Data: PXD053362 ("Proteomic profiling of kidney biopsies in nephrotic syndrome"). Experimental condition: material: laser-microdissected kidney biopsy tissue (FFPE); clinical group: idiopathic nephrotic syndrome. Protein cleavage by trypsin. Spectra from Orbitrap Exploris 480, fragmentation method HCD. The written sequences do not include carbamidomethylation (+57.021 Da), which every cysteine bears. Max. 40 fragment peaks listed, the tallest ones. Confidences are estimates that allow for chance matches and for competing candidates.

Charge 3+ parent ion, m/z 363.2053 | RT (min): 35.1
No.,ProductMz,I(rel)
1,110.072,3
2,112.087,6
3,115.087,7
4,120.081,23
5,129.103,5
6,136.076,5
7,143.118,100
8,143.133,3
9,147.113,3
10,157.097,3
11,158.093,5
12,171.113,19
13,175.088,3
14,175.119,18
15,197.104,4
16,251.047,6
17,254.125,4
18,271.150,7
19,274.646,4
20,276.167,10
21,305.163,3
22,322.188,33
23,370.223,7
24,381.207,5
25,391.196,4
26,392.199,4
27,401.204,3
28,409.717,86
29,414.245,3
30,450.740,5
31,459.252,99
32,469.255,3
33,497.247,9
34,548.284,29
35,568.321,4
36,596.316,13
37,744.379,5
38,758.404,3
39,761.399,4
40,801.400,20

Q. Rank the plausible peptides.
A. GLVGGRPEFR
Probability correct: 0.99

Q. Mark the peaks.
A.
  112.09 imm. R-NH3
  120.08 imm. F
  129.10 internal-VG-CO
  143.12 a2
  157.10 internal-VG
  158.09 y1-NH3
  171.11 b2
  175.12 y1
  271.15 internal-GGR
  274.65 y4²⁺
  305.16 y2-NH3
  322.19 y2
  370.22 internal-VGGR
  381.21 y6²⁺
  401.20 y7-NH3²⁺
  409.72 y7²⁺
  450.74 y8-NH3²⁺
  459.25 y8²⁺
  548.28 y4
  744.38 y6-NH3
  761.40 y6
  801.40 y7-NH3

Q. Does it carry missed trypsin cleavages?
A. It has none.

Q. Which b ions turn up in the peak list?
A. b2.

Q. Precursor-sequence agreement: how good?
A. Error +0.6 ppm vs. calculated m/z 363.2051.